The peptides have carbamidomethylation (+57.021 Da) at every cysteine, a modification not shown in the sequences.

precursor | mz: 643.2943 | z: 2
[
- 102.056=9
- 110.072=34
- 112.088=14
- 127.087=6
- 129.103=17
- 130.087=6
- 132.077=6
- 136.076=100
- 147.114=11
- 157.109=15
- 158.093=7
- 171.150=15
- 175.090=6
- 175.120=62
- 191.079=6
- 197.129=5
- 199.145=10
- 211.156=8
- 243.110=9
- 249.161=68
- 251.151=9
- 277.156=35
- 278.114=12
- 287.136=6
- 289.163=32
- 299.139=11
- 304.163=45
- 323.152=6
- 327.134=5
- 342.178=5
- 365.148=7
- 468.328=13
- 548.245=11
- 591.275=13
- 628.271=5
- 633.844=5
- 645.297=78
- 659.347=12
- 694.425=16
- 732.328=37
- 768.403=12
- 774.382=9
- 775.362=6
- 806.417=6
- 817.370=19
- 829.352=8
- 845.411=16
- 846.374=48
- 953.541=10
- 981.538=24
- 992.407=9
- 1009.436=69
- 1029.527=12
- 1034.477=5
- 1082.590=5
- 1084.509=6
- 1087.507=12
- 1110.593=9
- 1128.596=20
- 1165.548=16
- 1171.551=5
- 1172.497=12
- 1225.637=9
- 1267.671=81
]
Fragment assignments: {"Imm-Y": 136.076, "y6": 645.297, "y9": 1009.436, "a2": 249.161, "y1": 175.120, "y8": 846.374, "y7": 732.328, "b2": 277.156, "y2": 289.163, "y1-H2O": 157.109, "Imm-R-NH3": 112.088, "internal-YN": 278.114, "y10": 1172.497, "y5": 548.245, "internal-YY-CO": 299.139, "y9-NH3": 992.407, "y8-NH3": 829.352, "y1-NH3": 158.093, "internal-YNS": 365.148, "y6^2": 323.152, "internal-YY": 327.134, "y6-NH3": 628.271}
Peptide matches: {"IYYNSPGSDNR": "99%"}
Molecular formula: C55H80N16O20
Theoretical neutral mass: 1284.5735 Da
Explained intensity: 54%
Organism: Streptomyces rimosus
Observed mass: 1284.574 Da

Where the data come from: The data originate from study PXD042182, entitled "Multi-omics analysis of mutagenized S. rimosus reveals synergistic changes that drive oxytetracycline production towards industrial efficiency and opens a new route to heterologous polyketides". In terms of species, the sample is from Streptomyces rimosus subsp. rimosus. Sample conditions: material: cells. The proteins had been digested by trypsin. The instrument in this experiment was Q Exactive HF. Processing: isotope clusters collapsed and converted to charge 1; other peaks left as measured.